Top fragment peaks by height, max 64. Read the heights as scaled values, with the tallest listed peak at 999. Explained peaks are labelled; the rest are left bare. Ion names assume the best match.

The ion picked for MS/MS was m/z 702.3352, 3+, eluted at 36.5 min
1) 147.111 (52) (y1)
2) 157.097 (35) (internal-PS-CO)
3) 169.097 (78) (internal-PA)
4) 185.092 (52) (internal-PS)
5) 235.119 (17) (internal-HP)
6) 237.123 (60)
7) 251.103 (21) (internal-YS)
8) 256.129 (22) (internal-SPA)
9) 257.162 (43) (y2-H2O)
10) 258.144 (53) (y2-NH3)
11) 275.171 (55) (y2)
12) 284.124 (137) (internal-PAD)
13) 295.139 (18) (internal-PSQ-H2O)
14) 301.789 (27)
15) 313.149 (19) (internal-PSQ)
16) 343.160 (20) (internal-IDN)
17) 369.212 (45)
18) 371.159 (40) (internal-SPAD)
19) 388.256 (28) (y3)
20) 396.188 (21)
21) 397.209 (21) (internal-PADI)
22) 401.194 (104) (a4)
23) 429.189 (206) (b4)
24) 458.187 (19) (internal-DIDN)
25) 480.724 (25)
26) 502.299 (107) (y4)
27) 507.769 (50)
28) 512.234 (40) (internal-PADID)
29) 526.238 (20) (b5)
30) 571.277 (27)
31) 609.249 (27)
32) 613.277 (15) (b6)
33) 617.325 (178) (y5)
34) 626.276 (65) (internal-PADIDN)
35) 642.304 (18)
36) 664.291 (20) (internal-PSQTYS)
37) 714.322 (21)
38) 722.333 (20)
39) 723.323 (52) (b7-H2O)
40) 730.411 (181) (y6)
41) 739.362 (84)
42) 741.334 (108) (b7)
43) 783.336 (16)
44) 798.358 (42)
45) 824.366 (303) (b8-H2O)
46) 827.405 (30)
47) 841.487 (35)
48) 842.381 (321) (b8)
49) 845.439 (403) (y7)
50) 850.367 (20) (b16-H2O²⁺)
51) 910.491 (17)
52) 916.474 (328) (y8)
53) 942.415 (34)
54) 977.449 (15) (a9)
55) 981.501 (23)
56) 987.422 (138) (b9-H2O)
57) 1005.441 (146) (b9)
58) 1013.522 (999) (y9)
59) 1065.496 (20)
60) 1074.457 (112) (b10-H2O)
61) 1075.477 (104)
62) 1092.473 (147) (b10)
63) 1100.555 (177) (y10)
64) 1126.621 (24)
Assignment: GAYHPSQTYSPADIDNIQK
Estimated confidence: very strong
Not ruled out: -
Modifications: none; Precursor mass error: -1.1 ppm; Intensity explained: 87%; Bond coverage: 15 of 18; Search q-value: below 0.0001; Protein match: Beta-hexosaminidase (SMACR_04610, A0A8S9A4X4); Species: Sordaria macrospora; Neutral mass: 2103.984 Da

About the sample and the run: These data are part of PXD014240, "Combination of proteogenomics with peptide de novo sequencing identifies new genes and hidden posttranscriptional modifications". Taxonomy: Sordaria macrospora. For digestion, trypsin was used.